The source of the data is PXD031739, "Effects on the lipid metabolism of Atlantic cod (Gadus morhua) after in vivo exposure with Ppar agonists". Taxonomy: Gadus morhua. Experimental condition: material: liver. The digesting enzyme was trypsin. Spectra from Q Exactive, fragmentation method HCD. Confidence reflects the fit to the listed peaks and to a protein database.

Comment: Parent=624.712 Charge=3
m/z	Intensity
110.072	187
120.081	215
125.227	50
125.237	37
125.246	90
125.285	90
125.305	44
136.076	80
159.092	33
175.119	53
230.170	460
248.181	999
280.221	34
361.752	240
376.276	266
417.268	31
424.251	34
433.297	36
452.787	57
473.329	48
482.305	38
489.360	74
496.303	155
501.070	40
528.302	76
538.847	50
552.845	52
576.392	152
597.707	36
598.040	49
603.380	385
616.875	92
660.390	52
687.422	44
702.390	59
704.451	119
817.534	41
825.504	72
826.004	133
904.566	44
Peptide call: [+229.1629]-K[+229.1629]YM[+15.9949]ASIQSLK[+229.1629]
Match confidence: 99%
Modified residues: a TMT 6/10/11-plex tag on the N-terminus, a TMT 6/10/11-plex tag on K1, oxidation on M3 and a TMT 6/10/11-plex tag on K10
Calculated monoisotopic mass: 1871.1159 Da
Observed mass: 1871.114 Da
Stretches of unproven order: K1-A4
Assigned peaks:
- 136.076: imm Y
- 230.170: intact tag
- 376.276: y1
- 452.787: y6²⁺
- 489.360: y2
- 528.302: b5²⁺
- 576.392: y3
- 603.380: prec-CH4SO³⁺
- 687.422: y4-NH3
- 704.451: y4
- 817.534: y5
- 904.566: y6